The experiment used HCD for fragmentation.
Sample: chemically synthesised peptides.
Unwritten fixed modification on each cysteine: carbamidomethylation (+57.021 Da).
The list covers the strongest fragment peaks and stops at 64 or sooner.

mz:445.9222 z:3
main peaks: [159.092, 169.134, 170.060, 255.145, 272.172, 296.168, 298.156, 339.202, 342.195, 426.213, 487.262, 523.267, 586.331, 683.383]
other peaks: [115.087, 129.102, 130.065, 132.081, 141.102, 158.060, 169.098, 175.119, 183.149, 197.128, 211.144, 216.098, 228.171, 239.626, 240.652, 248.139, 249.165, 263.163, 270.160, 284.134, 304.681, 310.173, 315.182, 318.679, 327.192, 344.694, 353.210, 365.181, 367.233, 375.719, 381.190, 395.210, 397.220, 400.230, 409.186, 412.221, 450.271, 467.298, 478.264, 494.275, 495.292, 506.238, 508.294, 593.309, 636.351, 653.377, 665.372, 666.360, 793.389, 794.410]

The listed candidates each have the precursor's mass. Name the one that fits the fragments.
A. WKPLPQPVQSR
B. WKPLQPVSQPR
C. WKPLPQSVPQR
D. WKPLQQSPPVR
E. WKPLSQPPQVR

B (WKPLQPVSQPR). b and y ions matched to peaks: 5 for A, 12 for B, 6 for C, 7 for D and 3 for E.

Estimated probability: 0.99
Annotated peaks: 175.119 (y1), 272.172 (y2), 400.230 (y3), 487.262 (y4), 586.331 (y5), 683.383 (y6), 342.195 (y6²⁺), 315.182 (b2), 263.163 (b4²⁺), 653.377 (b5), 327.192 (b5²⁺), 375.719 (b6²⁺), 255.145 (y2-NH3), 665.372 (y6-H2O), 666.360 (y6-NH3), 794.410 (y7-NH3), 397.220 (y7-H2O²⁺), 298.156 (b2-NH3), 395.210 (b3-NH3), 508.294 (b4-NH3), 636.351 (b5-NH3), 318.679 (b5-NH3²⁺), 169.134 (int(PV-CO)), 183.149 (int(PL-CO)), 197.128 (int(PV)), 211.144 (int(PL)), 216.098 (int(SQ)), 339.202 (int(PLQ)), 412.221 (int(QPVS)), 467.298 (int(KPLQ)), 159.092 (imm. W)